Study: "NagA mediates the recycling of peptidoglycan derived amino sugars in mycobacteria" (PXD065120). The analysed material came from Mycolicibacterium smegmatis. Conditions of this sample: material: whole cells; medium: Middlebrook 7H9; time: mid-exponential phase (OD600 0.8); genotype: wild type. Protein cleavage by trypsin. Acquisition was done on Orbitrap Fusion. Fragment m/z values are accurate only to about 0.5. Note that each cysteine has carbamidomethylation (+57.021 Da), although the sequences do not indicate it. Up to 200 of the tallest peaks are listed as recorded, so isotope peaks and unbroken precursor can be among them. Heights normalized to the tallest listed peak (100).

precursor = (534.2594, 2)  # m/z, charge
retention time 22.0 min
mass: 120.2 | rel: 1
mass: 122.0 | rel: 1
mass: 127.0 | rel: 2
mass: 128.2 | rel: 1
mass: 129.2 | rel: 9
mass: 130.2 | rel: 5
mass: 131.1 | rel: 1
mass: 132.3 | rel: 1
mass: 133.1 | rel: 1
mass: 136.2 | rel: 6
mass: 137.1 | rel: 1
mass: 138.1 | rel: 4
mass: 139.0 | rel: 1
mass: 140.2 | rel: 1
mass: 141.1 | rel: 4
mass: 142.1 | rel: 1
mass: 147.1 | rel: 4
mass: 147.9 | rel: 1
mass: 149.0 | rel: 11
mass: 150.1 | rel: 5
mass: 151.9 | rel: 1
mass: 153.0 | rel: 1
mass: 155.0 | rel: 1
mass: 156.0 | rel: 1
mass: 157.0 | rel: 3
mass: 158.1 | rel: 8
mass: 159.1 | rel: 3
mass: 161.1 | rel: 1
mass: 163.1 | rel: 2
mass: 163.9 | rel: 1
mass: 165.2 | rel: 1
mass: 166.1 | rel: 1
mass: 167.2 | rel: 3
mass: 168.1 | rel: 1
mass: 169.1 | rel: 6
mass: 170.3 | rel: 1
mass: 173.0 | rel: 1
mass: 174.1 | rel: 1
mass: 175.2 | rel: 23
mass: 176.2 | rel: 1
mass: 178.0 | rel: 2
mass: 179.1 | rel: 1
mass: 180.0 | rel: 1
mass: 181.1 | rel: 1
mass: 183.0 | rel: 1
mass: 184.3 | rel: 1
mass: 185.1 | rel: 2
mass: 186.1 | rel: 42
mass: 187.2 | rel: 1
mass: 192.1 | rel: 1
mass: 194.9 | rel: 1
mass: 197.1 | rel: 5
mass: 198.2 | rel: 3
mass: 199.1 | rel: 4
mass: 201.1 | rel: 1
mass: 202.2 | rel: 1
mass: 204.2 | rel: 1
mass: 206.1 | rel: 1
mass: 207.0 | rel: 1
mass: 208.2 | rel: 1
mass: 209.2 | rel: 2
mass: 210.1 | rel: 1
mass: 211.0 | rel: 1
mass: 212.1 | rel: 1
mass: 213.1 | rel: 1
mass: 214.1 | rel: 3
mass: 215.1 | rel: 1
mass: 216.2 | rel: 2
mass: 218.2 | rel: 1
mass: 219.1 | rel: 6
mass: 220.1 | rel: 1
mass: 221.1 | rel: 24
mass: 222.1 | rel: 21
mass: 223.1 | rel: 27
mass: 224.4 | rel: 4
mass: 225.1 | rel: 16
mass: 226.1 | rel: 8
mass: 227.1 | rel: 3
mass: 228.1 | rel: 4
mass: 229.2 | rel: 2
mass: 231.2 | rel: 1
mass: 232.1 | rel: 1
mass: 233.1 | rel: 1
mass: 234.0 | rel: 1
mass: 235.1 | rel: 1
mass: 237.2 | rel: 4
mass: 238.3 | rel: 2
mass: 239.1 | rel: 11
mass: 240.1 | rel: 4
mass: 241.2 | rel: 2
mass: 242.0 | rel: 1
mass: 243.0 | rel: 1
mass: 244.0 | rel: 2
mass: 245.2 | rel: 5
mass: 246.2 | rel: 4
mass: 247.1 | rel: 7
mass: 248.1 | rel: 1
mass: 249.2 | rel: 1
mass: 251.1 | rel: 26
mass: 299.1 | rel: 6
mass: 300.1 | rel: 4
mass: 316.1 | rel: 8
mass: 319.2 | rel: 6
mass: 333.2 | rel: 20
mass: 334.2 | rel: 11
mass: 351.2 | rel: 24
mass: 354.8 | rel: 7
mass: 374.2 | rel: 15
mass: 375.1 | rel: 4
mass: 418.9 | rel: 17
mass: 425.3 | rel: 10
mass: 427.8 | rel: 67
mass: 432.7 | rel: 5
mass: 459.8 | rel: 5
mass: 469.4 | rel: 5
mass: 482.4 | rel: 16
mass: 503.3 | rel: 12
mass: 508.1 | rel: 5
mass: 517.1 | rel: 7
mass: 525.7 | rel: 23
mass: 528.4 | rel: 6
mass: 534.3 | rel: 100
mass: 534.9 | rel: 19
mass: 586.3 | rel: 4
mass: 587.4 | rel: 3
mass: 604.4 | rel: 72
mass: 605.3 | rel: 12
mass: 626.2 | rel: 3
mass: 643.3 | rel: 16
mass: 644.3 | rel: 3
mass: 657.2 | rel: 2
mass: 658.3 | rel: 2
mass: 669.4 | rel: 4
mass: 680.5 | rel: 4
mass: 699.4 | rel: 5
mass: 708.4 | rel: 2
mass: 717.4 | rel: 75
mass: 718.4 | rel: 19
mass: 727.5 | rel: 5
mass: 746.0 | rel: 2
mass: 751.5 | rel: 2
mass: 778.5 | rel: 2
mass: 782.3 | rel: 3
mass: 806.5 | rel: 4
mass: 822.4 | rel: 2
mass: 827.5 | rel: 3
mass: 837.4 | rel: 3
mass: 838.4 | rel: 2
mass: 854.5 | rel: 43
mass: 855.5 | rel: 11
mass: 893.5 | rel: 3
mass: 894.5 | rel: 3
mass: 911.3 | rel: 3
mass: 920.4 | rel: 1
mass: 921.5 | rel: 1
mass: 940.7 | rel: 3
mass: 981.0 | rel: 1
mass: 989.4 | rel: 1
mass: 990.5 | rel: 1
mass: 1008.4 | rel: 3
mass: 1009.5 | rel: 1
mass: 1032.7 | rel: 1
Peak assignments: [(175.2, "y1"), (425.3, "y3"), (669.4, "y5"), (782.3, "y6"), (528.4, "b4"), (643.3, "b5"), (806.5, "b6"), (158.1, "y1-17"), (245.2, "y2-17"), (894.5, "y7-17"), (626.2, "b5-17"), (129.2, "a1"), (525.7, "p-18^2+"), (136.2, "imm Y"), (644.3, "b5 isotope")]
Peptide: RELEDYSR (90%)
Modifications: none
Elemental formula: C44H70N14O17
From protein: Threonine--tRNA ligase (thrS, A0QWG2)
Protein positions: 294-301
Organism: Mycolicibacterium smegmatis
Order not fixed by the main ion series: R1-E2